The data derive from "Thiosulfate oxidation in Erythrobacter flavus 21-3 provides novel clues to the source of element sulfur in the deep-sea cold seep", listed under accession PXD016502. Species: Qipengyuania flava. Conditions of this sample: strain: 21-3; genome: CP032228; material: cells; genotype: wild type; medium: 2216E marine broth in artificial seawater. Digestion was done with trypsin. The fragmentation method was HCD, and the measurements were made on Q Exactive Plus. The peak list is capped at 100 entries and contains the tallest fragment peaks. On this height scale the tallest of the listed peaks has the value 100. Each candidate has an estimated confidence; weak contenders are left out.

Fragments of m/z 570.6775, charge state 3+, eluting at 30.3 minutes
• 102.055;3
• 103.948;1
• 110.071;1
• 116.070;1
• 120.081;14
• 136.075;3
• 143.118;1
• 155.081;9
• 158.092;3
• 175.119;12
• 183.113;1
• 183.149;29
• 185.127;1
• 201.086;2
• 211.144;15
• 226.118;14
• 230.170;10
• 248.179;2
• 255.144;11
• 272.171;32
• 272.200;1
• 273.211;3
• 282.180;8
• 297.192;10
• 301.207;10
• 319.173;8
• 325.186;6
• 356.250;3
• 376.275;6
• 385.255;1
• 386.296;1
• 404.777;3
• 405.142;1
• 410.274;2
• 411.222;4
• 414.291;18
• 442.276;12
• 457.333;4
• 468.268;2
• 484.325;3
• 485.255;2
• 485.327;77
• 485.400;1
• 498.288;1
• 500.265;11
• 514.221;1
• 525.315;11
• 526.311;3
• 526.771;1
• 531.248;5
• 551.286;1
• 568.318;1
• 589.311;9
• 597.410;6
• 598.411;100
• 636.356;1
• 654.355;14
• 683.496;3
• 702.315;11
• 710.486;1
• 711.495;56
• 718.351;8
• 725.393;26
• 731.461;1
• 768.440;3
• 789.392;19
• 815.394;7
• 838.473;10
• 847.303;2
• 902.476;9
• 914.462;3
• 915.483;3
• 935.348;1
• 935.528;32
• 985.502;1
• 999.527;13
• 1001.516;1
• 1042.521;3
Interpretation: (+229.16)-ALALLPLAEM(+15.99)GIPR [0.99]
Molecular formula: C75[13C]4H137N18[15N]O20S
Precursor mass error: -0.3 ppm
Share of listed intensity explained: 79%
Bonds covered: 13 of 13
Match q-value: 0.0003
Residues the ladder does not order: none
Peak annotations:
- b(4), 598.411
- b(3), 485.327
- b(5), 711.495
- y(2), 272.171
- y(9)-CH4SO, 935.528
- internal-LP-CO, 183.149
- y(7)-CH4SO, 725.393
- y(7), 789.392
- b(2), 414.291
- internal-LP, 211.144
- y(6)-CH4SO, 654.355
- y(9), 999.527
- y(1), 175.119
- y(4), 442.276
- y(5)-CH4SO, 525.315
- y(9)^2, 500.265
- y(2)-NH3, 255.144
- y(8)-CH4SO, 838.473
- b(1), 301.207
- cleaved tag, 230.170
- y(8), 902.476
- y(5), 589.311
- y(6), 718.351
- internal-PLA, 282.180
- internal-PLAE, 411.222
- a(3), 457.333
- a(5), 683.496
- immonium E, 102.055
- y(1)-NH3, 158.092
- a(1), 273.211
- internal-AE, 201.086
- y(9)-CH4SO^2, 468.268
- internal-AEM(+15.99)G, 405.142
- internal-LA, 185.127
- a(2), 386.296
- y(3), 385.255